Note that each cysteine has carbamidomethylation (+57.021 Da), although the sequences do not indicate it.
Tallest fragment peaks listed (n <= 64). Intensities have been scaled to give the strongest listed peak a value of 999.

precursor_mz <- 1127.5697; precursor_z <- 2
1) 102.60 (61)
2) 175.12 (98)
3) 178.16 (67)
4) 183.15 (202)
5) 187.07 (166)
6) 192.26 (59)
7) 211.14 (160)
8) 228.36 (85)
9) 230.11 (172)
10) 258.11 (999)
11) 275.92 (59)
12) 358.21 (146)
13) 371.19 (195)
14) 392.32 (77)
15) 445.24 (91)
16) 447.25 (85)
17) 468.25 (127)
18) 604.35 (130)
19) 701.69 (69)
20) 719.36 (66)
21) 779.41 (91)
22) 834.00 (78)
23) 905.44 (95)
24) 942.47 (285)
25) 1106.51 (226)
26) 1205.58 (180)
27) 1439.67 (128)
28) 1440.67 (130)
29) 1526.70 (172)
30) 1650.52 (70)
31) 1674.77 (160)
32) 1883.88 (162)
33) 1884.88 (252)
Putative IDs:
1. [Formyl]-SAALPIFSSFVSNWDEATKR, fairly confident
Modifications: formylation on the N-terminus
Molecular formula: C102H152N26O32
Mass error: +8.1 ppm
Explained intensity: 73%
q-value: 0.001
Source protein: Ribosomal L1 domain-containing protein 1 (RSL1D1, O76021)
Order not shown by the fragments: S1-A2, I6-F7, S9-F10, S12-N13, E16-K19
Peak labels:
175.12: y1
183.15: internal LP-CO
187.07: b2
211.14: internal LP
230.11: a3
258.11: b3
358.21: internal PIF
371.19: b4
445.24: internal PIFS
468.25: b5
604.35: y5
719.36: y6
905.44: y7
942.47: y16++
1106.51: y9
1205.58: y10
1439.67: y12
1440.67: y12 isotope
1526.70: y13

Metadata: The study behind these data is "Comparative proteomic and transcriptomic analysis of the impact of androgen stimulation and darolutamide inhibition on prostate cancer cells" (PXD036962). Sample source (organism): Homo sapiens. Experimental condition: strain: VCaP; material: prostate cancer cell line. The peptides come from proteins digested with trypsin. For these measurements the instrument was Q Exactive Plus and fragmentation was done by HCD.